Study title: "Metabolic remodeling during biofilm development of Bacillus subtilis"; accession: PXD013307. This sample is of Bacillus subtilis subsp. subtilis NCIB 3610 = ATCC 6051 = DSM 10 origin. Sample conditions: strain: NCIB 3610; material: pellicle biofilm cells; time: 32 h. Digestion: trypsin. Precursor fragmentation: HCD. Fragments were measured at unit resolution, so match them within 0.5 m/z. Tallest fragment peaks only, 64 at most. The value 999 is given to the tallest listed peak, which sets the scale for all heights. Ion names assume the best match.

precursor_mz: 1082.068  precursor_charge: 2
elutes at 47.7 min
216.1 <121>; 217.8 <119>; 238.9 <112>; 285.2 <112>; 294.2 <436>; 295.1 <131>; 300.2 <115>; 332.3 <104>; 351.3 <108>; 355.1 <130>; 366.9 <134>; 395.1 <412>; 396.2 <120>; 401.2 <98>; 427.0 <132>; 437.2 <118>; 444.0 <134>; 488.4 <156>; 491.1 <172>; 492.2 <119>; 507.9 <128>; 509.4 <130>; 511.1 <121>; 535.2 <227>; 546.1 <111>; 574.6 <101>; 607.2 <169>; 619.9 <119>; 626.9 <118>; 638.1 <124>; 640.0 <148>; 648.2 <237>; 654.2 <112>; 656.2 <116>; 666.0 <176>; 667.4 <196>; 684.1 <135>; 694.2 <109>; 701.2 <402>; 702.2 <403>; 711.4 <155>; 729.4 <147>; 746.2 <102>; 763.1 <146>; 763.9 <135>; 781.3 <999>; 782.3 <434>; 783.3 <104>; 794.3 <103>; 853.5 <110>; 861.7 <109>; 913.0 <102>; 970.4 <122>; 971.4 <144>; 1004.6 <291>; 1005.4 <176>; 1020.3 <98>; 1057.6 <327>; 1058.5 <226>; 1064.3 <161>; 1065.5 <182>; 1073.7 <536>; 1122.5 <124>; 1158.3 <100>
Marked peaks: 491.1 [y4] | 701.2 [y6 +PI] | 970.4 [y9 +GVL] | 1057.6 [y10 +S] | 294.2 [b3 +VGH] | 395.1 [b4 +T] | 781.3 [b8] | 535.2 [b6-H2O] | 648.2 [b7-H2O] | 396.2 [b4 13C] | 782.3 [b8 13C] | 1058.5 [y10 13C]
Potential peptides:
1) VGHTGTLDPEVSGVLPIC(cam)VGR (90%)
Modified residues: carbamidomethylation on C18 | Formula: C93H155N27O30S | Explained intensity: 35% | Bonds covered: 7 of 20 | From protein: tRNA pseudouridine synthase B (truB, P32732) | Organism: Bacillus subtilis | Neutral mass: 2162.121 Da | Order not shown by the fragments: V1-H3, G5-D8, P9-V11, G13-L15, P16-I17, C18-R21